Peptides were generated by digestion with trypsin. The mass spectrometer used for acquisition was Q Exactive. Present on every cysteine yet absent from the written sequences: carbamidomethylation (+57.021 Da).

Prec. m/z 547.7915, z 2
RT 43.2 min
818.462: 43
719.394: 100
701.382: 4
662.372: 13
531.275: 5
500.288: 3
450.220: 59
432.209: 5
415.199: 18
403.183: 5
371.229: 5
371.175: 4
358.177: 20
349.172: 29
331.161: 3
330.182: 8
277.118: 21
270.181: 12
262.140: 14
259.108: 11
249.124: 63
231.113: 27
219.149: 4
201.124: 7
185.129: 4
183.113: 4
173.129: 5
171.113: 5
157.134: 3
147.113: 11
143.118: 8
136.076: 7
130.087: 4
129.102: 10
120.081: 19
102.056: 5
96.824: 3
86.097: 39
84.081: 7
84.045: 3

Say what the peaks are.
y1 at 147.113 | y2 at 262.140 | y3 at 349.172 | y4 at 450.220 | y6 at 662.372 | y7 at 719.394 | y8 at 818.462 | b2 at 277.118 | y1-H2O at 129.102 | y1-NH3 at 130.087 | y3-H2O at 331.161 | y4-H2O at 432.209 | y5-H2O at 531.275 | y7-H2O at 701.382 | b2-H2O at 259.108 | b3-H2O at 358.177 | b4-H2O at 415.199 | a1 at 102.056 | a2 at 249.124 | internal-GI-CO at 143.118 | internal-GI at 171.113 | internal-VT-CO at 173.129 | internal-VT-H2O at 183.113 | internal-VT at 201.124 | internal-VGI at 270.181 | internal-GIVT at 371.229 | internal-VTSD at 403.183 | imm E-H2O at 84.045 | imm K-NH3 at 84.081 | imm L/I at 86.097 | imm F at 120.081

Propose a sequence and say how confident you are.
EFVGIVTSDK
Certainty: 90%
Close rivals: EFVGLVTSDK [5%]

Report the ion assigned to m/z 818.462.
For m/z 818.462, the assignment is y8: the last 8 residues (VGIVTSDK), charge 1+.